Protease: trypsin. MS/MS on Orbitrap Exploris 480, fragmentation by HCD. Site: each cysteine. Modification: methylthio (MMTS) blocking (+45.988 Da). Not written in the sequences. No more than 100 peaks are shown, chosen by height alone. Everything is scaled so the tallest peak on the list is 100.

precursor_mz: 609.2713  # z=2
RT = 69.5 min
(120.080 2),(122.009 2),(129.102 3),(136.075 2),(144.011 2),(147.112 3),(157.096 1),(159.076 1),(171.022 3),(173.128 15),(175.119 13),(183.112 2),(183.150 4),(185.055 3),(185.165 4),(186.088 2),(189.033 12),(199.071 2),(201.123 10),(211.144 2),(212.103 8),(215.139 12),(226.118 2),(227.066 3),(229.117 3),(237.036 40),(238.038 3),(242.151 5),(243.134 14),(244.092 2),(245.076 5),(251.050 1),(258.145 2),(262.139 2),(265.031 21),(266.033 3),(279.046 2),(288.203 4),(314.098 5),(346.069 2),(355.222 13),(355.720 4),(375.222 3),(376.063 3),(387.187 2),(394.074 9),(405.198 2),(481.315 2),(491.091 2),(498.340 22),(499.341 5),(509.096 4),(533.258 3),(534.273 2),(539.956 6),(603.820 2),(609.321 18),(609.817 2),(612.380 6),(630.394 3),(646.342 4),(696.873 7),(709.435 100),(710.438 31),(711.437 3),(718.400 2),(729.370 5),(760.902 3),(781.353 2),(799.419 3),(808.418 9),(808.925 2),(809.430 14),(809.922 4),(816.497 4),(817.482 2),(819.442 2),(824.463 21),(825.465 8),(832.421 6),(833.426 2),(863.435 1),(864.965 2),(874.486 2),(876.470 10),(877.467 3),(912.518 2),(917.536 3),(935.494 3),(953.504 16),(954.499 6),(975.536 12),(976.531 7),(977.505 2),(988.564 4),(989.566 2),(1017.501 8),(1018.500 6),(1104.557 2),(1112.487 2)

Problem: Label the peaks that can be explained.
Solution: y1+ = 175.119; y2+ = 288.203; y4+ = 498.340; y5+ = 612.380; y6+ = 709.435; y6++ = 355.222; y7+ = 824.463; y8+ = 953.504; b2+ = 265.031; b3+ = 394.074; b4+ = 509.096; y4-NH3+ = 481.315; y8-H2O+ = 935.494; b3-H2O+ = 376.063; b4-H2O+ = 491.091; a2+ = 237.036; PL-CO internal = 183.150; PL internal = 211.144; PN internal = 212.103; ED-H2O internal = 227.066; ED internal = 245.076; CE-CO internal = 251.050; CE internal = 279.046; a2+ M+1 = 238.038; b2+ M+1 = 266.033; y6++ M+1 = 355.720; y4+ M+1 = 499.341; y6+ M+1 = 710.438; y6+ M+2 = 711.437; y7+ M+1 = 825.465; y8+ M+1 = 954.499

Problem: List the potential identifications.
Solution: DCEDPNPLIR (0.99)